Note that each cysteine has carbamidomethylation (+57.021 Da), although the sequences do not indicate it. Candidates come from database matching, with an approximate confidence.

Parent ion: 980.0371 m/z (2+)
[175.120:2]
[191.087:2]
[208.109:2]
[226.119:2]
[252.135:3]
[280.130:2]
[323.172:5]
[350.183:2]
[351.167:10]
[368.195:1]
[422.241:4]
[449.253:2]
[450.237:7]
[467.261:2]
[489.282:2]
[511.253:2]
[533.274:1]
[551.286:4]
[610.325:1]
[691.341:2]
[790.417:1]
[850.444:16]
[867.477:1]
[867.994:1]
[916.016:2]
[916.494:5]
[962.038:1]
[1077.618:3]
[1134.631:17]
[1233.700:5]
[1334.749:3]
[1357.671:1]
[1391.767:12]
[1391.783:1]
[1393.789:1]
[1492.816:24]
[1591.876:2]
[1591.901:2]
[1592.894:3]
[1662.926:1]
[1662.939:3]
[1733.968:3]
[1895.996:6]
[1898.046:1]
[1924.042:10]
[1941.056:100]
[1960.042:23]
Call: QPAAVTGTVGVKPTYGAVSR
Estimated probability: 99%
Could also be: -
Modifications: none; Formula: C86H143N25O27; Calculated monoisotopic mass: 1958.0585 Da; Mass error: +0.6 ppm; Explained intensity: 42%; Cleavages seen: 13 of 19; Species: Streptomyces rimosus; Observed mass: 1958.060 Da
Interpreted peaks:
ion	m/z
y1	175.120
b2-H2O	208.109
b2	226.119
b3-NH3	280.130
b4-H2O	350.183
b4-NH3	351.167
b4	368.195
b5-H2O	449.253
b5-NH3	450.237
b5	467.261
y5	489.282
b6-NH3	551.286
y8	850.444
y18^2+	867.477
y19^2+	916.016
y10	1077.618
y11	1134.631
y12	1233.700
y13	1334.749
y14	1391.767
y15	1492.816
y16	1591.876
y17	1662.926
y18	1733.968

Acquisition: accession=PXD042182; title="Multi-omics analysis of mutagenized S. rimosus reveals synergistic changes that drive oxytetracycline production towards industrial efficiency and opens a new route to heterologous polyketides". The sample was prepared from Streptomyces rimosus subsp. rimosus. Sample details: material: cells. Proteins were subjected to digestion with trypsin. What were the spectra measured on? Q Exactive HF. The software merged each recognised isotope cluster into one peak at charge 1.